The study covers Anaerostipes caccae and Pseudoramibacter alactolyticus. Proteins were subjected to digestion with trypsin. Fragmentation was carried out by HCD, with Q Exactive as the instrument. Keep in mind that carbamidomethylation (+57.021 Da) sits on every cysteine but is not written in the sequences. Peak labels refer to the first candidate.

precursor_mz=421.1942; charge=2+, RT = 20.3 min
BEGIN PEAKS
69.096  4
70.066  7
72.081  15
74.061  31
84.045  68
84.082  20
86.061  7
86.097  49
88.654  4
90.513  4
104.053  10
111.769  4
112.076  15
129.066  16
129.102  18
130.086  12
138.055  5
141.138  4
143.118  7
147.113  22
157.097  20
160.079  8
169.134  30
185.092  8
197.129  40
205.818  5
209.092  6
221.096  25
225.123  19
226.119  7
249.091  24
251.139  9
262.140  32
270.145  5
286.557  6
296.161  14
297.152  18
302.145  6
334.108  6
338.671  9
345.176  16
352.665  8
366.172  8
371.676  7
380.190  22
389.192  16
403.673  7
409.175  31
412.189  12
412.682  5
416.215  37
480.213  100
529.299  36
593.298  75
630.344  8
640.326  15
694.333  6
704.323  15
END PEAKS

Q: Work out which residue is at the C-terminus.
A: It is lysine (K).

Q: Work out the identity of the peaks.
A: 147.113: y1 +K; 262.140: y2 +D; 409.175: y3 +M[Oxidation]; 480.213: y4 +A; 593.298: y5 +L; 297.152: y5 2+; 249.091: b2 +M[Oxidation]T; 129.102: y1-H2O; 130.086: y1-NH3; 345.176: y3-CH4SO; 416.215: y4-CH4SO; 529.299: y5-CH4SO; 630.344: y6-CH4SO; 338.671: y6-H2O 2+; 185.092: b2-CH4SO; 221.096: a2; 389.192: parent-CH4SO 2+; 412.189: parent-H2O 2+; 412.682: parent-NH3 2+; 334.108: int AM[Oxidation]D; 74.061: immonium T; 84.082: immonium K-NH3; 86.097: immonium L/I; 104.053: immonium M

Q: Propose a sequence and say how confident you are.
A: M[Oxidation]TLAM[Oxidation]DK
Confidence: 99%

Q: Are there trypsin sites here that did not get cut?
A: No missed sites.

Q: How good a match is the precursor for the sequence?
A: The error is +2.0 ppm relative to the theoretical m/z of 421.1933.

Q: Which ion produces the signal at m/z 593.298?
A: Assignment for m/z 593.298: y5, i.e. the last 5 residues (LAMDK), charge 1+.

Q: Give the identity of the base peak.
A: m/z 480.213 corresponds to y4, i.e. the last 4 residues (AMDK), charge 1+.